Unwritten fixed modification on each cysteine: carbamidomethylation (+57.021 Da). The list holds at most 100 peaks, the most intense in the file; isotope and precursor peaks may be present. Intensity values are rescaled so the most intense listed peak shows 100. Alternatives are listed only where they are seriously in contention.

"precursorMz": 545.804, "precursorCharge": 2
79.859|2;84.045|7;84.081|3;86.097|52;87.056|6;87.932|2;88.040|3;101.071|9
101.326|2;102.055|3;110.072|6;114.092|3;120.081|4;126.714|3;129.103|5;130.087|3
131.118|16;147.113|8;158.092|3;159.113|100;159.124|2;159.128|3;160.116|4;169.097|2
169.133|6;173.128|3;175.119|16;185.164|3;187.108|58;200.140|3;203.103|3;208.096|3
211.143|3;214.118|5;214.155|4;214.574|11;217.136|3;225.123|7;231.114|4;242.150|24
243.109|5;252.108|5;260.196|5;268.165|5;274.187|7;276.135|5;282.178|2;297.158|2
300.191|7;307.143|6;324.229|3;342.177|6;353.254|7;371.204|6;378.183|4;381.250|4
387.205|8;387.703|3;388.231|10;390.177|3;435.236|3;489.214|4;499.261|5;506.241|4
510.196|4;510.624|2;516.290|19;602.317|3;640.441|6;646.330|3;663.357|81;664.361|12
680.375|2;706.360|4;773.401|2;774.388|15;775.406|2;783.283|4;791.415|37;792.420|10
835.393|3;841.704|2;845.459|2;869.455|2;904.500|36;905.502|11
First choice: SVLQFQNVR
Probability correct: 0.99
Monoisotopic mass: 1089.5931 Da
Bonds covered: 7 of 8
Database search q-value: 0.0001
Neutral mass: 1089.593 Da
Matched peaks:
84.045 imm. Q-NH3
86.097 imm. L/I
87.056 imm. N
101.071 imm. Q
120.081 imm. F
158.092 y1-NH3
159.113 a2
160.116 a2 iso1
169.097 b2-H2O
175.119 y1
187.108 b2
214.155 internal LQ-CO
242.150 internal LQ
243.109 internal QN
274.187 y2
276.135 internal QF
282.178 b3-H2O
300.191 b3
371.204 y3-NH3
388.231 y3
390.177 internal FQN
499.261 y4-NH3
516.290 y4
646.330 y5-NH3
663.357 y5
664.361 y5 iso1
774.388 y6-NH3
791.415 y6
792.420 y6 iso1
904.500 y7
905.502 y7 iso1
Another precursor seems to contribute: VNQIGSVTESIQACK/3 at m/z 545.28, with y1 147.113, b2 214.118, y2 307.143, b3 342.177, y3 378.183, y4 506.241, y6 706.360, y7 835.393

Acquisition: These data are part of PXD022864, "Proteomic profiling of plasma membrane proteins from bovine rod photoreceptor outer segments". The study's record names Bos taurus and Mus musculus. Proteomic profiling of photoreceptor outer segment plasma membrane proteins using label-free quantitation. These runs are mouse retina serial sections (protein distribution across retinal layers) and mouse rod outer segment absolute quantification runs. Digestion of the proteins employed trypsin. Note that the data were acquired on Q Exactive HF with HCD fragmentation.